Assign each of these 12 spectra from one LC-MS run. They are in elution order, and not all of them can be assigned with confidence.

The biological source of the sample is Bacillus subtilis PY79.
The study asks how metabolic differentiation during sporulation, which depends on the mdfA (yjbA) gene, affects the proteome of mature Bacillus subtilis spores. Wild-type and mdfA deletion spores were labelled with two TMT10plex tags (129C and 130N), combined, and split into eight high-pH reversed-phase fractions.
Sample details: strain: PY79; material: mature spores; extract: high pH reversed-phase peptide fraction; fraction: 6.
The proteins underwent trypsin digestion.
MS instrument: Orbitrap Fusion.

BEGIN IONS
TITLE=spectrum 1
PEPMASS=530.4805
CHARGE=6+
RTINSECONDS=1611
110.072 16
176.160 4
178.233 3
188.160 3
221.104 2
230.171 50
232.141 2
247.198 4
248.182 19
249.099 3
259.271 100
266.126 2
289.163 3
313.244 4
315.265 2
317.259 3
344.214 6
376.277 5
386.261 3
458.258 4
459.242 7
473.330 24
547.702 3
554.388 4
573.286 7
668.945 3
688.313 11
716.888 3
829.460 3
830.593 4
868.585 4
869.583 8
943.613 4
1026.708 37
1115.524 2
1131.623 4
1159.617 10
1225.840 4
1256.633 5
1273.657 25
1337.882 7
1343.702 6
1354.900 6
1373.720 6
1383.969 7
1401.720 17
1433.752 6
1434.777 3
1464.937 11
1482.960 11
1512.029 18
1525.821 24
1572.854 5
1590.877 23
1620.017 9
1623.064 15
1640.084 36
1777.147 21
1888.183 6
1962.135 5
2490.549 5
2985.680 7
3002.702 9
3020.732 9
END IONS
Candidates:
#1 (+229.16)-NN(+0.98)NN(+0.98)NK(+229.16)NQHQQK(+229.16)PVK(+229.16)PK(+229.16) [about even]
#2 (+229.16)-NNN(+0.98)N(+0.98)NK(+229.16)NQHQQK(+229.16)PVK(+229.16)PK(+229.16) [about even]
Localization is not certain.
Assigned peaks (best match):
376.277,y1
473.330,y2
830.593,y3
1026.708,y5
1383.969,y6
1512.029,y7
1640.084,y8
1777.147,y9
2490.549,y13
344.214,b1
459.242,b2
573.286,b3
688.313,b4
1159.617,b6
1273.657,b7
1401.720,b8
1623.064,y8-NH3
1888.183,y10-NH3
1256.633,b7-NH3
1131.623,a6
1373.720,a8
266.126,QH internal
554.388,K(+229.16)PV internal
110.072,imm(H)
230.171,tag ion

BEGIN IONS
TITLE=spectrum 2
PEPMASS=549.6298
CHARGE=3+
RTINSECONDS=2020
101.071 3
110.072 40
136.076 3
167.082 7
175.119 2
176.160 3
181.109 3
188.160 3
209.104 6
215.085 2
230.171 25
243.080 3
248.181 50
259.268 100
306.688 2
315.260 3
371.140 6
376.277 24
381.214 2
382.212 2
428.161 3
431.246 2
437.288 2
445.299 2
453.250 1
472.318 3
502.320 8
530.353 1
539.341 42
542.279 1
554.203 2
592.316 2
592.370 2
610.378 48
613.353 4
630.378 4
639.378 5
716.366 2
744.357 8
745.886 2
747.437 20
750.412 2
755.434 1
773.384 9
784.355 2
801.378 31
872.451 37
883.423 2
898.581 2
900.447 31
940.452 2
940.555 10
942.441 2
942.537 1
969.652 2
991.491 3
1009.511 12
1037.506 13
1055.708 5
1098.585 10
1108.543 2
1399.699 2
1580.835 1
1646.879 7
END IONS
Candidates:
#1 (+229.16)-Q(-17.03)MQGSGVHAYK(+229.16) [less likely]
#2 (+229.16)-QMQ(-17.03)GSGVHAYK(+229.16) [less likely]
Localization is not certain.
Assigned peaks (best match):
376.277,y1
539.341,y2
610.378,y3
747.437,y4
744.357,b5
801.378,b6
900.447,b7
1037.506,b8
1108.543,b9
592.370,y3-H2O
784.355,b6-NH3
883.423,b7-NH3
716.366,a5
773.384,a6
872.451,a7
1009.511,a8
1646.879,precursor
181.109,HA-CO internal
209.104,HA internal
101.071,imm(Q)
110.072,imm(H)
136.076,imm(Y)
230.171,tag ion

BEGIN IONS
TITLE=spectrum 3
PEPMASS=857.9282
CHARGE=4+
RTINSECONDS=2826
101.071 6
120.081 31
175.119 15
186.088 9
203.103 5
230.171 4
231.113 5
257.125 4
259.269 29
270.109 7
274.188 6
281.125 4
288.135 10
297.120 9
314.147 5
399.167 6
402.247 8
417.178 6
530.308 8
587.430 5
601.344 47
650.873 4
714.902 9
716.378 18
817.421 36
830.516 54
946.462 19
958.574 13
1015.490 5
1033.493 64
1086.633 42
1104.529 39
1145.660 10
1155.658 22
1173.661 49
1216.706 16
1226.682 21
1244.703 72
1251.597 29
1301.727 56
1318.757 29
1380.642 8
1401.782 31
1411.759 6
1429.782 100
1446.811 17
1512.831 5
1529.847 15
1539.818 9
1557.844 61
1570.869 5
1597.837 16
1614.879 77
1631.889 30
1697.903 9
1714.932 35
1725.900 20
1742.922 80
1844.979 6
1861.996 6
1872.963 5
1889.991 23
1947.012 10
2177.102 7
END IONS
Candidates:
#1 (+229.16)-K(+229.16)QN(+0.98)QQSAGQQGQFGTEFASETDAQQVR isolated at M+1 [highly likely]
Assigned peaks:
175.119,y1
274.188,y2
402.247,y3
530.308,y4
601.344,y5
817.421,y7
946.462,y8
1033.493,y9
1104.529,y10
1251.597,y11
1380.642,y12
587.430,b1
830.516,b3
958.574,b4
1086.633,b5
1173.661,b6
1244.703,b7
1301.727,b8
1429.782,b9
1557.844,b10
1742.922,b12
1889.991,b13
1947.012,b14
2177.102,b16
1015.490,y9-H2O
1155.658,b6-H2O
1226.682,b7-H2O
1539.818,b10-H2O
1597.837,b11-NH3
1725.900,b12-NH3
1872.963,b13-NH3
1216.706,a7
1401.782,a9
1529.847,a10
1714.932,a12
1861.996,a13
186.088,GQ internal
257.125,QQ internal
314.147,GQQ internal
101.071,imm(Q)
120.081,imm(F)
230.171,tag ion

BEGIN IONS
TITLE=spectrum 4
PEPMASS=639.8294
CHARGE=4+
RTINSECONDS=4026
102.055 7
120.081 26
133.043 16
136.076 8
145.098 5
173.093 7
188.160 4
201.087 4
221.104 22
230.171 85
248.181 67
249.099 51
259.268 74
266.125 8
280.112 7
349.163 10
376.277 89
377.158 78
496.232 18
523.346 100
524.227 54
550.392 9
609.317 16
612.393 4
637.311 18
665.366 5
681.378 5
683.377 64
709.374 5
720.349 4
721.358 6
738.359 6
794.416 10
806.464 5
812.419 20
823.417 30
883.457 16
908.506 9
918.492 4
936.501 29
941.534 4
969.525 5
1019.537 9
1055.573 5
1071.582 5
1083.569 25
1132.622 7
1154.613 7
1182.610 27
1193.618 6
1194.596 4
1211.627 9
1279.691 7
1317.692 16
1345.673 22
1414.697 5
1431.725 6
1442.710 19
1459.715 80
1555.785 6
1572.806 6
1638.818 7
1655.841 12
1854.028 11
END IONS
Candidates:
#1 (+229.16)-QHQFITSQ(-17.03)YNITAEC(+57.02)FK(+229.16) [about even]
#2 (+229.16)-QHQFITSQYN(-17.03)ITAEC(+57.02)FK(+229.16) [less likely]
#3 (+229.16)-Q(-17.03)HQFITSQYNITAEC(+57.02)FK(+229.16) [less likely]
#4 (+229.16)-QHQ(-17.03)FITSQYNITAEC(+57.02)FK(+229.16) [less likely]
Localization is not certain.
Assigned peaks (best match):
376.277,y1
523.346,y2
683.377,y3
812.419,y4
883.457,y5
1211.627,y8
1071.582,b7
1182.610,b8
1345.673,b9
1459.715,b10
1572.806,b11
665.366,y3-H2O
794.416,y4-H2O
1193.618,y8-H2O
1194.596,y8-NH3
721.358,b10-H2O^2
1555.785,b11-NH3
1655.841,b12-H2O
1154.613,a8
1431.725,a10
145.098,TA-CO internal
173.093,TA internal
201.087,AE internal
266.125,HQ internal
102.055,imm(E)
120.081,imm(F)
133.043,imm(C(cam))
136.076,imm(Y)
230.171,tag ion

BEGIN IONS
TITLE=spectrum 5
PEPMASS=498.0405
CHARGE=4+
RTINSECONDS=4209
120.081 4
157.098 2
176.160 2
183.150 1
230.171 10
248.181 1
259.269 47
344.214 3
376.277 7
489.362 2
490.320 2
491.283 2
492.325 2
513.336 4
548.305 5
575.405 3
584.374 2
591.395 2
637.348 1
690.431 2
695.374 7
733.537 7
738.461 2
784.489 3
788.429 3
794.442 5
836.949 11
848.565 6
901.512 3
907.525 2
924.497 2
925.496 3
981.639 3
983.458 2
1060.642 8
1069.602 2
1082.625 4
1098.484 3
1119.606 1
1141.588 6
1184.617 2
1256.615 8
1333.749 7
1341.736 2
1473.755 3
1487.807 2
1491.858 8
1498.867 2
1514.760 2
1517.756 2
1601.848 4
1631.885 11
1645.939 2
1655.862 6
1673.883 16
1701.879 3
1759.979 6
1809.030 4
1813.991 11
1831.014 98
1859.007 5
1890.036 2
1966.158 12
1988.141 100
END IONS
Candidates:
#1 (+229.16)-NFGFVIPDDK(+229.16)K(+229.16) and a sodium ion in place of a proton (+21.982 Da), position not fixed by the fragments [about even]
Assigned peaks:
376.277,y1
733.537,y2
848.565,y3
1082.625,y5
1498.867,y9
1645.939,y10
344.214,b1
491.283,b2
548.305,b3
695.374,b4
794.442,b5
907.525,b6
1141.588,b8
1256.615,b9
120.081,imm(F)
230.171,tag ion

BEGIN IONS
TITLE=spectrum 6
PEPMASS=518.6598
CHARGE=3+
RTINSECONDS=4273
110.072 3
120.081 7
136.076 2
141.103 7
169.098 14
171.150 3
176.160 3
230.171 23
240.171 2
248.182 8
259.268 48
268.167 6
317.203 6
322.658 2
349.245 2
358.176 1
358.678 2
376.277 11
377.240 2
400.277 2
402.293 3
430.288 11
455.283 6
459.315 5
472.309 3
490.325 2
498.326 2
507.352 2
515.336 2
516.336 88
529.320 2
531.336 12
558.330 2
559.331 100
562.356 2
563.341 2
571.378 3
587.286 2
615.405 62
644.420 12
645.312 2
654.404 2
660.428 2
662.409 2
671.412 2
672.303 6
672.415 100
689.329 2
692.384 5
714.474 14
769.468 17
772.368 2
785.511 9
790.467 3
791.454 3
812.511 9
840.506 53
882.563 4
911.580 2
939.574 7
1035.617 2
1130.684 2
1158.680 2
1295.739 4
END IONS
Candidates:
#1 (+229.16)-SLEIPAVVGT(-18.01)K(+229.16) [highly likely]
Assigned peaks:
376.277,y1
459.315,y2
516.336,y3
615.405,y4
714.474,y5
785.511,y6
882.563,y7
498.326,y8^2
317.203,b1
430.288,b2
559.331,b3
672.415,b4
769.468,b5
840.506,b6
939.574,b7
654.404,b4-H2O
402.293,a2
531.336,a3
644.420,a4
812.511,a6
911.580,a7
141.103,PA-CO internal
169.098,PA internal
268.167,PAV internal
230.171,tag ion

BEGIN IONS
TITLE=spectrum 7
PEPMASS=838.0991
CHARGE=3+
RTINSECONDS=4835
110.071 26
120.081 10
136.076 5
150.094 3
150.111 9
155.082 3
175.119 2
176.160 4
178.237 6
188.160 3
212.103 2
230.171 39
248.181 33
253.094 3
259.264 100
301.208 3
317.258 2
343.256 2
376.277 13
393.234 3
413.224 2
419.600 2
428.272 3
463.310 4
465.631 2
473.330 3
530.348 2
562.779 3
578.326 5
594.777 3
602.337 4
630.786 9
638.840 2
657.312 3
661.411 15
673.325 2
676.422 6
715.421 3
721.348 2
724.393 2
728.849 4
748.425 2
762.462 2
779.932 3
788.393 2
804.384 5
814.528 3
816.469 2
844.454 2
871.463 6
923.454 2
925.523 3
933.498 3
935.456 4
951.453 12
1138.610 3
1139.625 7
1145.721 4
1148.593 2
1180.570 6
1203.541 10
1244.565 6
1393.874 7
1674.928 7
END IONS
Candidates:
#1 (+229.16)-YM(+31.99)TFFHDGLTIYTPTSK(+229.16) [highly likely]
Assigned peaks:
376.277,y1
463.310,y2
661.411,y4
762.462,y5
925.523,y6
393.234,b1
657.312,b3
804.384,b4
951.453,b5
1203.541,b7
630.786,b8^2
728.849,b10-H2O^2
923.454,a5
110.071,imm(H)
120.081,imm(F)
136.076,imm(Y)
230.171,tag ion

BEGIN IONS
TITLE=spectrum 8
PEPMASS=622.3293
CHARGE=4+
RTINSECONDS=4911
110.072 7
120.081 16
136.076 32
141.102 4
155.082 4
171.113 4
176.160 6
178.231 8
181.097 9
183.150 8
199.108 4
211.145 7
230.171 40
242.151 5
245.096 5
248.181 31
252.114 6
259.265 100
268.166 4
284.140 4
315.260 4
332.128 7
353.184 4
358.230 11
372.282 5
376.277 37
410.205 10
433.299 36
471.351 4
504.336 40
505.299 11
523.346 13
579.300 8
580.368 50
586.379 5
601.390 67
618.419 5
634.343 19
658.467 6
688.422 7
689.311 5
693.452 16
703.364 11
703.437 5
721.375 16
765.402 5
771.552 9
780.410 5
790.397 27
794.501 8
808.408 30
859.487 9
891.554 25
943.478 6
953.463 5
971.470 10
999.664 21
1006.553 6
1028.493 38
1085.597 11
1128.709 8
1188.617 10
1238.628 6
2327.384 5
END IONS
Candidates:
#1 (+229.16)-QFESSYGPLLQ(+0.98)FGNSPAGK(+229.16) [more likely than not]
#2 (+229.16)-QFESSYGPLLQFGNSPAGK(+229.16) isolated at M+1 [less likely]
Deamidation and a 13C precursor both add about 1 Da.
Assigned peaks (best match):
376.277,y1
433.299,y2
504.336,y3
601.390,y4
688.422,y5
859.487,y7
1006.553,y8
358.230,b1
505.299,b2
634.343,b3
721.375,b4
808.408,b5
971.470,b6
1028.493,b7
1238.628,b9
703.364,b4-H2O
790.397,b5-H2O
953.463,b6-H2O
780.410,a5
943.478,a6
155.082,GP internal
183.150,PL-CO internal
211.145,PL internal
268.166,GPL internal
120.081,imm(F)
136.076,imm(Y)
230.171,tag ion

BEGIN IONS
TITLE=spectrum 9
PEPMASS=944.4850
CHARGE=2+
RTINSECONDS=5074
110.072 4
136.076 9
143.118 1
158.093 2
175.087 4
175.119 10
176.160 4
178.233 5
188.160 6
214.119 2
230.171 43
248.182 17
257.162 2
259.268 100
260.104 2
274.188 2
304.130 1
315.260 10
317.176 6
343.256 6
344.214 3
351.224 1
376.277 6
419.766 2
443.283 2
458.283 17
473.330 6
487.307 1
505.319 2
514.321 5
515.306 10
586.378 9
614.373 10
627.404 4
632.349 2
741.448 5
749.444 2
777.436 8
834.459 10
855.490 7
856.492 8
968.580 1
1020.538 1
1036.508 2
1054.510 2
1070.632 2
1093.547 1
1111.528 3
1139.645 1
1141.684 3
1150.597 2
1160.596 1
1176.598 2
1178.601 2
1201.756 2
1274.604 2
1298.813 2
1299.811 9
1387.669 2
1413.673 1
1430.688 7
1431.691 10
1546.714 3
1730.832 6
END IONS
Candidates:
#1 (+229.16)-IDGVYGWGTYW(+15.99)AVR [more likely than not]
Assigned peaks:
175.119,y1
274.188,y2
1054.510,y8
1111.528,y9
1274.604,y10
1430.688,y12
343.256,b1
458.283,b2
515.306,b3
614.373,b4
777.436,b5
834.459,b6
1020.538,b7
1178.601,b9
158.093,y1-NH3
257.162,y2-NH3
1036.508,y8-H2O
1413.673,y12-NH3
1160.596,b9-H2O
315.260,a1
487.307,a3
586.378,a4
749.444,a5
136.076,imm(Y)
230.171,tag ion
1431.691,y12 13C

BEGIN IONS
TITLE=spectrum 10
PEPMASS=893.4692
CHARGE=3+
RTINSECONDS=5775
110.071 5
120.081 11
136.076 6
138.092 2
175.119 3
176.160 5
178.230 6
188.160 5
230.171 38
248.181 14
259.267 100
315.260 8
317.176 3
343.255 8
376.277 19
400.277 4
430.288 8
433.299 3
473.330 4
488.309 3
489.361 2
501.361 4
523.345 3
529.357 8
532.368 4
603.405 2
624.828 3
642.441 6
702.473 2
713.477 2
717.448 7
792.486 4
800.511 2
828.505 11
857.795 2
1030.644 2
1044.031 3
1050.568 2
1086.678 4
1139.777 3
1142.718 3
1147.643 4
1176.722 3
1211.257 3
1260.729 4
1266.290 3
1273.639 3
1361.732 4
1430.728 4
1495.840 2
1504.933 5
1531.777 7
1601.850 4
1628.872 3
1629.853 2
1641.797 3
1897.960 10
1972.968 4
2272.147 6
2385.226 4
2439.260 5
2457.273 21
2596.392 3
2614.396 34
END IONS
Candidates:
#1 (+229.16)-LSVIADAM(+15.99)TTGFWSVDNAGVK(+229.16) + a sodium ion in place of a proton (+21.982 Da) (site open) [highly likely]
Assigned peaks:
376.277,y1
532.368,y3
603.405,y4
717.448,y5
1430.728,y11
1531.777,y12
343.255,b1
430.288,b2
529.357,b3
642.441,b4
713.477,b5
828.505,b6
1972.968,y17-CH4SO
2272.147,y20-CH4SO
1897.960,b16-CH4SO
315.260,a1
501.361,a3
800.511,a6
120.081,imm(F)
230.171,tag ion

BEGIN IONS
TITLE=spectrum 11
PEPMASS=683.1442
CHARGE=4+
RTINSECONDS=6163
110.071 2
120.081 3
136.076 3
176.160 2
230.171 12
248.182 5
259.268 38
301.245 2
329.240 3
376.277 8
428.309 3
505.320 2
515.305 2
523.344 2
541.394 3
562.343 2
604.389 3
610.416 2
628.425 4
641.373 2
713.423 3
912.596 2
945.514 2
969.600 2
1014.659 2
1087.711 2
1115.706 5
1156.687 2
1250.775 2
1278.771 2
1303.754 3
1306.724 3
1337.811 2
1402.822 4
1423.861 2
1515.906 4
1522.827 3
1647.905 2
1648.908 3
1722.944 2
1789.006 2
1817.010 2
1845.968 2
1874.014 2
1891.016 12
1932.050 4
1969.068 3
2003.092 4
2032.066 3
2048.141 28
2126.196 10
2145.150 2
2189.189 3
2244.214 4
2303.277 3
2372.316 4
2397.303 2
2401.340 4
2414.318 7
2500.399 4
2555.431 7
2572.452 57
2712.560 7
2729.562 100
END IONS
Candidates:
#1 (+229.16)-VVISVAGNISDSFIK(+229.16)DVEK(+229.16) with a sodium ion in place of a proton (+21.982 Da); the site is not settled [highly likely]
Assigned peaks:
376.277,y1
505.320,y2
604.389,y3
1423.861,y8
1647.905,y10
1932.050,y13
2003.092,y14
2189.189,y16
2401.340,y18
329.240,b1
428.309,b2
541.394,b3
628.425,b4
969.600,b8
1306.724,b11
2126.196,b16
610.416,b4-H2O
1522.827,b13-H2O
301.245,a1
2729.562,precursor
120.081,imm(F)
230.171,tag ion
1648.908,y10 13C

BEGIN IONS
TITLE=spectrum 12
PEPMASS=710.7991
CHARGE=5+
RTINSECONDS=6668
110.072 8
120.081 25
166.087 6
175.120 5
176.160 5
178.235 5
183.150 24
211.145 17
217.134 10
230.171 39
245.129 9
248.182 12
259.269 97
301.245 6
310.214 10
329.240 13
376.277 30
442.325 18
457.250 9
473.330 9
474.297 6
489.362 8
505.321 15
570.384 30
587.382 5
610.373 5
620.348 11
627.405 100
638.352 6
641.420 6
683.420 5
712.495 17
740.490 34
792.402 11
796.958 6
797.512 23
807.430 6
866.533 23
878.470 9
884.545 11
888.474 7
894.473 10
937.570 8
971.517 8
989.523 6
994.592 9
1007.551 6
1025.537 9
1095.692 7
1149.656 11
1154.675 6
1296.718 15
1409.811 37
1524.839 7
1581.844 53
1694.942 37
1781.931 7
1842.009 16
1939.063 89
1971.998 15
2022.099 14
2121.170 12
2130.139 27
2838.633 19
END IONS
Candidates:
#1 (+229.16)-VLQGIGSAGAAPIVM(+15.99)PFIGDLFK(+229.16)GDDEK(+229.16) isolated at M+1 [highly likely]
Assigned peaks:
376.277,y1
505.321,y2
620.348,y3
792.402,y5
1149.656,y6
1296.718,y7
1409.811,y8
1524.839,y9
1694.942,y11
1842.009,y12
1939.063,y13
329.240,b1
442.325,b2
570.384,b3
627.405,b4
740.490,b5
797.512,b6
884.545,b7
1154.675,b11
2022.099,y14-CH4SO
2121.170,y15-CH4SO
610.373,b4-NH3
866.533,b7-H2O
937.570,b8-H2O
994.592,b9-H2O
301.245,a1
712.495,a5
183.150,PI-CO internal
211.145,PI internal
217.134,PF-CO internal
245.129,PF internal
310.214,PIV internal
457.250,PIVM(+15.99) internal
120.081,imm(F)
230.171,tag ion